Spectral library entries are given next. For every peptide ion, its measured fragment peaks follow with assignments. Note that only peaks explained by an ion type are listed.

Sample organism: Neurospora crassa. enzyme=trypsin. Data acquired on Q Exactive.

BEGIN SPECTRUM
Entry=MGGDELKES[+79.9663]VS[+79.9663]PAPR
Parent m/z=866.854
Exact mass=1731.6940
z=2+
Ion m/z | abundance | Ion
842.3770 | 7.7 | b8-H2O
817.8710 | 8.6 | prec-H3PO4(2+)
608.3540 | 15.4 | y6-H3PO4
490.1580 | 11.4 | b5
440.2620 | 74.0 | y4
361.1160 | 15.1 | b4
359.1210 | 8.5 | GGDE internal
302.0990 | 7.6 | GDE internal
272.1720 | 100.0 | y2
255.1450 | 18.1 | y2-NH3
230.0760 | 6.2 | GGD internal
175.1190 | 40.7 | y1
158.0930 | 8.2 | y1-NH3
104.0540 | 9.5 | imm M
END SPECTRUM
Assignment confidence: 99%